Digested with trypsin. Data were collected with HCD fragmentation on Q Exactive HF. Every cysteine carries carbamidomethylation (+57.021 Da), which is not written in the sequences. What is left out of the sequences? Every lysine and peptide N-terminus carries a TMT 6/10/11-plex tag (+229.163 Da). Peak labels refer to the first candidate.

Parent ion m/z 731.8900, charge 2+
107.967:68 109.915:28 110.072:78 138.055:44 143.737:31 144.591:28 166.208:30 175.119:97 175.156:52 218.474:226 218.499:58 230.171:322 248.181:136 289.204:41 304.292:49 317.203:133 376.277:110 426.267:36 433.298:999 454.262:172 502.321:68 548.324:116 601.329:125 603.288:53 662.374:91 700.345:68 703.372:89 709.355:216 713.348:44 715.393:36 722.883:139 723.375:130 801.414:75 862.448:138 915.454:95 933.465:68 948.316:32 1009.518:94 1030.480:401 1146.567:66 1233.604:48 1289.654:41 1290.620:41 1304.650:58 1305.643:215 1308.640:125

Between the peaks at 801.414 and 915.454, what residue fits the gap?
Difference 114.040, in line with asparagine (N) (residue mass 114.043).

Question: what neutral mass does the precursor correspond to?
1461.765 Da [(m/z − 1.00728) × 2].

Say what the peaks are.
* 376.28 = y1
* 433.30 = y2
* 548.32 = y3
* 662.37 = y4
* 862.45 = y6
* 1009.52 = y7
* 1146.57 = y8
* 317.20 = b1
* 454.26 = b2
* 601.33 = b3
* 801.41 = b5
* 915.45 = b6
* 1030.48 = b7
* 426.27 = a2
* 722.88 = precursor-H2O++
* 723.38 = precursor-NH3++
* 110.07 = imm H
* 230.17 = tag ion

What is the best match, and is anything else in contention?
  SHFEANN[Deamidated]GK, 99%

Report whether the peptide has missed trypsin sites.
Zero.